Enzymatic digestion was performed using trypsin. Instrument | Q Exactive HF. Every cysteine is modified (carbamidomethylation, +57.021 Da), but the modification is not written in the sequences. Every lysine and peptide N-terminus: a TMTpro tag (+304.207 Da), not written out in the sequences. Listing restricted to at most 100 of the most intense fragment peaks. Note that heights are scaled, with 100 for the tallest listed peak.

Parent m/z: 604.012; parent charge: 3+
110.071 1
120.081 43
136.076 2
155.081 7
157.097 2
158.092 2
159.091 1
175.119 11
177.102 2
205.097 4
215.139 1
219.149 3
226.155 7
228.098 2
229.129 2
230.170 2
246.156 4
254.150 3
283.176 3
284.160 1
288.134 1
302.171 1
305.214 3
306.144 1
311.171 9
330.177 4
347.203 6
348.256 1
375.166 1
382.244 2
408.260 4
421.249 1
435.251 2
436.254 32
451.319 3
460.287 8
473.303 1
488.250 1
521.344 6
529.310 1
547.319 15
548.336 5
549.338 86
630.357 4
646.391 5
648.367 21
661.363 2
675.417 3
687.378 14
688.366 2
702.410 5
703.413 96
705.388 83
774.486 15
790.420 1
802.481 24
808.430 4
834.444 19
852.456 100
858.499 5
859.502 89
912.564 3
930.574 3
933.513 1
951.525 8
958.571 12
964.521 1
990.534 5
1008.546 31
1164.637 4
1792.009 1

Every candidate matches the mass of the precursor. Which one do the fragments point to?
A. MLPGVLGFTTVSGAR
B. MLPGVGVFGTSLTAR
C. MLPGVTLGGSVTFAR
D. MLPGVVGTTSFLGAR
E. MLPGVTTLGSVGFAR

Option B, MLPGVGVFGTSLTAR.

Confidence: 0.99
Explained peaks:
120.081  immonium F
155.081  int PG
157.097  int GV
158.092  y1-NH3
175.119  y1
177.102  int FG-CO
205.097  int FG
215.139  int LT
229.129  y2-NH3
246.156  y2
254.150  int PGV
284.160  int TSL-H2O
288.134  int FGT-H2O
302.171  int TSL
305.214  tag ion
306.144  int FGT
311.171  int PGVG
330.177  y3-NH3
347.203  y3
408.260  a1
436.254  b1
460.287  y4
521.344  a2
529.310  y5-H2O
547.319  y5
549.338  b2
630.357  y6-H2O
646.391  b3
648.367  y6
675.417  a4
687.378  y7-H2O
688.366  y7-NH3
703.413  b4
705.388  y7
774.486  a5
802.481  b5
834.444  y8-H2O
852.456  y8
859.502  b6
930.574  a7
933.513  y9-H2O
951.525  y9
958.571  b7
990.534  y10-H2O
1008.546  y10
1164.637  y12